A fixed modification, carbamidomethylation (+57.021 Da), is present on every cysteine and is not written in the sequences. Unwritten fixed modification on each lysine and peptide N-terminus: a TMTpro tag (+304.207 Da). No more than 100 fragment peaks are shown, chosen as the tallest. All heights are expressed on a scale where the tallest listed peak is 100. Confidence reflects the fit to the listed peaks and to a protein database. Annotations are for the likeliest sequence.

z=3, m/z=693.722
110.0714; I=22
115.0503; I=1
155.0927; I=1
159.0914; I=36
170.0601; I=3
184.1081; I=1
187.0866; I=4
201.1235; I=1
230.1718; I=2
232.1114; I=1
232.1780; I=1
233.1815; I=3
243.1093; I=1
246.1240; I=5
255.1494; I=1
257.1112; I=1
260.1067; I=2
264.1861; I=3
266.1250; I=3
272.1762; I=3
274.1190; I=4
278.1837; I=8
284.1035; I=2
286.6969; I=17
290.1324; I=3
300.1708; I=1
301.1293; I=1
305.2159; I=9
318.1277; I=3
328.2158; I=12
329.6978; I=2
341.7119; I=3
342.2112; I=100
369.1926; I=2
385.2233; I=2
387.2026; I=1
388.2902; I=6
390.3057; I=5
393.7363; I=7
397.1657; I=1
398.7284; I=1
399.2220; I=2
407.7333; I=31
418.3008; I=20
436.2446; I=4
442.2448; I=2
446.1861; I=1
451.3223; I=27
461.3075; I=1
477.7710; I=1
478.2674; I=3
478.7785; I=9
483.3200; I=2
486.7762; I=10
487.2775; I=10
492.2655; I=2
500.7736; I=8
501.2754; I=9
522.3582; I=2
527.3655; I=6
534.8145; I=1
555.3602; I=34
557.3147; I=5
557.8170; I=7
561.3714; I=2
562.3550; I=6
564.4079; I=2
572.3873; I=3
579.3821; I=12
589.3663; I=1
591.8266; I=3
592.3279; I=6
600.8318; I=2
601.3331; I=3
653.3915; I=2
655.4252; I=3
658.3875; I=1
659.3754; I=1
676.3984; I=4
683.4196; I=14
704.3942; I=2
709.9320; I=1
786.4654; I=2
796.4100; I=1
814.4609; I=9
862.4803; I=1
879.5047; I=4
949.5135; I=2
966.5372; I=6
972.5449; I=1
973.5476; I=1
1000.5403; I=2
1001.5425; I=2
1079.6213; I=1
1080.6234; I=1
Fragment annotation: 451.32 -> y1 +K; 579.38 -> y2 +Q; 879.50 -> y4 +WN; 966.54 -> y5 +S; 1079.62 -> y6 +L; 418.30 -> b1 +L; 555.36 -> b2 +H; 278.18 -> b2^2; 683.42 -> b3 +Q; 342.21 -> b3^2; 814.46 -> b4 +M; 407.73 -> b4^2; 1000.54 -> b5 +W; 500.77 -> b5^2; 557.31 -> b6^2 +L; 600.83 -> b7^2 +S; 561.37 -> y2-H2O; 562.36 -> y2-NH3; 676.40 -> y3-NH3; 862.48 -> y4-NH3; 949.51 -> y5-NH3; 398.73 -> b4-H2O^2; 399.22 -> b4-NH3^2; 492.27 -> b5-NH3^2; 591.83 -> b7-H2O^2; 390.31 -> a1; 527.37 -> a2; 655.43 -> a3; 786.47 -> a4; 972.54 -> a5; 201.12 -> internal LS; 232.11 -> internal QM-CO; 243.11 -> internal NQ; 246.12 -> internal SW-CO; 260.11 -> internal QM; 266.13 -> internal HQ; 272.18 -> internal WL-CO; 274.12 -> internal SW; 290.13 -> internal MW-CO; 300.17 -> internal WL; 301.13 -> internal WN; 318.13 -> internal MW; 369.19 -> internal WLS-H2O; 387.20 -> internal WLS; 397.17 -> internal HQM; 446.19 -> internal QMW; 110.07 -> Imm-H; 159.09 -> Imm-W; 305.22 -> whole tag; 501.28 -> b5^2 13C; 973.55 -> a5 13C; 1001.54 -> b5 13C; 1080.62 -> y6 13C
Plausible peptides:
  LHQMWLSWNQK | firm, 99%
Molecular formula: C84[13C]14H149N21[15N]4O22S; Calculated monoisotopic mass: 2078.1381 Da; Intensity explained: 75%; Cleavages seen: 9 of 10; Species: Homo sapiens; Observed mass: 2078.144 Da; Residues whose order the peaks leave open: W8-N9

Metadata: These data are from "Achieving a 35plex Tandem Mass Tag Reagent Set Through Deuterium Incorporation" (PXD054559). Origin (species): Homo sapiens. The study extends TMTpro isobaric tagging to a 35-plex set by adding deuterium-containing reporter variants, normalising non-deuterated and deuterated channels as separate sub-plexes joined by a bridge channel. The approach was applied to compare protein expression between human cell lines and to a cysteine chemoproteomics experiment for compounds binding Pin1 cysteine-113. The sample: material: cells. Cleavage enzyme: trypsin. Ions fragmented via HCD.